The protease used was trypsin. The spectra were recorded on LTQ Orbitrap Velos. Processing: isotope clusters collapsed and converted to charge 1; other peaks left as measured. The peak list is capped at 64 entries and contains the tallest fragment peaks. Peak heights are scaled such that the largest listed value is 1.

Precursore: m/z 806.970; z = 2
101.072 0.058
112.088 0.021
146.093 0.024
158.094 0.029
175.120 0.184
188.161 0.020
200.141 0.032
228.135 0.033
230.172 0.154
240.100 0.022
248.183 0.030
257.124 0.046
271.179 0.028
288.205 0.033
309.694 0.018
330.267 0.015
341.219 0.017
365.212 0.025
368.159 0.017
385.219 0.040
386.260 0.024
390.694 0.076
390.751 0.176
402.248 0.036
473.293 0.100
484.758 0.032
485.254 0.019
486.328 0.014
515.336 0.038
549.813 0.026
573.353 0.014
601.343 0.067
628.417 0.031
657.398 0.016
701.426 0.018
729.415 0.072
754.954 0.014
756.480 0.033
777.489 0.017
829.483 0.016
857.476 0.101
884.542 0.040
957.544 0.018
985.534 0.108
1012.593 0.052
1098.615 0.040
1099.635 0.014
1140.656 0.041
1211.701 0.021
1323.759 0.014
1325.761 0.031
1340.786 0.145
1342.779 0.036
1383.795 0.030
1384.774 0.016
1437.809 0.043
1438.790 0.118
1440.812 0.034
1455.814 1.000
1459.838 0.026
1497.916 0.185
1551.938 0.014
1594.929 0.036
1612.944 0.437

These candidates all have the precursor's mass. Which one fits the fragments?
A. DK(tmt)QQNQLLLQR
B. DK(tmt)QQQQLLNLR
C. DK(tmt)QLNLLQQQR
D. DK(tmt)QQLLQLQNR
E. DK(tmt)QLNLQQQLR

B, which is DK(tmt)QQQQLLNLR.

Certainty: 0.99
Annotated peaks: y1 +R 175.12 | y2 +L 288.21 | y3 +N 402.25 | y4 +L 515.34 | y5 +L 628.42 | y6 +Q 756.48 | y7 +Q 884.54 | y8 +Q 1012.59 | y9 +Q 1140.66 | y10 +K(tmt) 1497.92 | b2 +DK(tmt) 473.29 | b4 +QQ 729.42 | b5 +Q 857.48 | b6 +Q 985.53 | b7 +L 1098.62 | b7^2+ 549.81 | b8 +L 1211.70 | b9 +N 1325.76 | y1-NH3 158.09 | y2-NH3 271.18 | y3-NH3 385.22 | b6-NH3^2+ 484.76 | a3 573.35 | a5 829.48 | a6 957.54 | prec 1612.94 | internal-LLN 341.22 | imm. Q 101.07 | imm. R-NH3 112.09 | intact tag 230.17